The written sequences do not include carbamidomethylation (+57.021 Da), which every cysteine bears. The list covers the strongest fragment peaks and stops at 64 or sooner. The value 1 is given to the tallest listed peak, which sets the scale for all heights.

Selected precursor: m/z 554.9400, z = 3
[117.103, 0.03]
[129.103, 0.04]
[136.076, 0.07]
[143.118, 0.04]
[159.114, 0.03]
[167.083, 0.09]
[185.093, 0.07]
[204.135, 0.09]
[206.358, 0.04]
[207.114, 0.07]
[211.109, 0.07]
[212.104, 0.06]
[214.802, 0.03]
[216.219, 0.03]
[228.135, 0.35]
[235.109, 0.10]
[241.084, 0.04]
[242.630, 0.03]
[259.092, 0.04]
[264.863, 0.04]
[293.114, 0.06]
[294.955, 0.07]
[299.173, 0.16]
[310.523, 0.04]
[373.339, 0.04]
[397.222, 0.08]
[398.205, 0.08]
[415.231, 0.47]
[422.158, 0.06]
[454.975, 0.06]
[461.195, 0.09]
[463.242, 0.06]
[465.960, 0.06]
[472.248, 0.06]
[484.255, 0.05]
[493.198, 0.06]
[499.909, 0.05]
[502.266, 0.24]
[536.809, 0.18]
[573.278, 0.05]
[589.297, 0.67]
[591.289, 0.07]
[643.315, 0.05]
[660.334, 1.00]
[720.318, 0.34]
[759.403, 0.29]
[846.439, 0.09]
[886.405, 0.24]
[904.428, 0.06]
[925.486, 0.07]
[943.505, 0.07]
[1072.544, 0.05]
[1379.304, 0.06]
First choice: VQAYEEPSVASSPNGK, secure
Mods: none
Bond coverage: 10 of 15
Protein match: Ribonucleases P/MRP protein subunit POP1 (POP1, Q99575)
Order not shown by the fragments: V1-Q2, Y4-E6, P13-N14, G15-K16
Identified fragments:
mz,ion
204.135,y2
415.231,y4
502.266,y5
589.297,y6
660.334,y7
759.403,y8
846.439,y9
472.248,y10++
228.135,b2
299.173,b3
720.318,b6
129.103,y1-H2O
397.222,y4-H2O
398.205,y4-NH3
484.255,y5-H2O
242.630,y5-H2O++
925.486,y10-H2O
463.242,y10-H2O++
211.109,b2-NH3
886.405,b8-H2O
167.083,internal PS-H2O
185.093,internal PS
207.114,internal AY-CO
212.104,internal PN
235.109,internal AY
241.084,internal EE-H2O
259.092,internal EE
293.114,internal YE
422.158,internal YEE
493.198,internal AYEE
136.076,imm. Y

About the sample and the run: The sample was taken from Homo sapiens. Protein cleavage by trypsin. Peptide fragmentation: HCD.